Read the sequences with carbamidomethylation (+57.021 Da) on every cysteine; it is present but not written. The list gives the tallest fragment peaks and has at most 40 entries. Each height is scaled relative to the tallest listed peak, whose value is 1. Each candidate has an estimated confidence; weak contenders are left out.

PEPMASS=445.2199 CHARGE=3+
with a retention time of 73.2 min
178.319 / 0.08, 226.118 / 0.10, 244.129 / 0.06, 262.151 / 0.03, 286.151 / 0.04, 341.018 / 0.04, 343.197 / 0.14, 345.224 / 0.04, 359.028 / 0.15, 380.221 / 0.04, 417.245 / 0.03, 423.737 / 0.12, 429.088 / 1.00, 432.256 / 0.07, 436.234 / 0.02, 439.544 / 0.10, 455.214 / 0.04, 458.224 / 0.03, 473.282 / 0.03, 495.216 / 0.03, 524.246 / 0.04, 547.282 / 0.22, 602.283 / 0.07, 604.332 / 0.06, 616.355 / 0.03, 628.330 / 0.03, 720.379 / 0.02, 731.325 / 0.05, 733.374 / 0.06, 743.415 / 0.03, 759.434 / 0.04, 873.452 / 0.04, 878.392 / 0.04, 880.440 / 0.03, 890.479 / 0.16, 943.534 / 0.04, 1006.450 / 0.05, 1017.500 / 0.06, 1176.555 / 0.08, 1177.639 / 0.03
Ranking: {"WNHFEFQLGR": "90%", "WNHFEFQIGR": "10%"}
These differ only by I and L, which have the same mass.
Monoisotopic mass: 1332.6364 Da
Error: +1.1 ppm
Intensity explained: 22%
Cleavages seen: 7 of 9
Order taken from the database: W1-N2, L8-G9
Peak labels, taking the likeliest candidate:
y3	345.224
precursor-17^3+	439.544
c3	455.214
y4	473.282
b7^2+	495.216
c4	602.283
z5	604.332
c5	731.325
z6	733.374
c6	878.392
z7	880.440
c7	1006.450
z8	1017.500
c9	1176.555

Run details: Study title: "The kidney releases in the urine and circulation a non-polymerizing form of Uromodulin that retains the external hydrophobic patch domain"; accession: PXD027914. Recorded for this sample: organism: Homo sapiens; method: Orbitrap Fusion Lumos, trypsin digest, EThcD. The digest was prepared with trypsin. The fragmentation method was EThcD.